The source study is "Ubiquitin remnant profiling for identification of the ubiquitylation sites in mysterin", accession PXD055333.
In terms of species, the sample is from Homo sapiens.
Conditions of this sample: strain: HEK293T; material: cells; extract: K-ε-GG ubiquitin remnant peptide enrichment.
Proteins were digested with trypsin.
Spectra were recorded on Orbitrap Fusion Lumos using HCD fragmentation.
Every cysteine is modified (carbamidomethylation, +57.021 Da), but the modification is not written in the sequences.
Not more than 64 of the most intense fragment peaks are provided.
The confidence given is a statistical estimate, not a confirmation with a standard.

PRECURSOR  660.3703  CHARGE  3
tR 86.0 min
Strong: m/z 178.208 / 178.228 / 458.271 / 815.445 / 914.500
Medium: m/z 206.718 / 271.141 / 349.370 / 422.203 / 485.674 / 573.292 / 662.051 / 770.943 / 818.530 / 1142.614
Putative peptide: GGPNIITLADIVK(gg)DPVSR 90%
Mods: a diglycine remnant of ubiquitin on K13 | Elemental formula: C86H147N25O28 | Precursor error: +2.2 ppm | Share of listed intensity explained: 39% | Bonds covered: 6 of 17 | Order taken from the database: G1-I5, I6-A9, D10-I11, P15-R18
Assigned peaks: 914.500 y7; 458.271 y4; 815.445 y6; 1142.614 y9; 422.203 b5-NH3; 770.943 y13++; 573.292 y5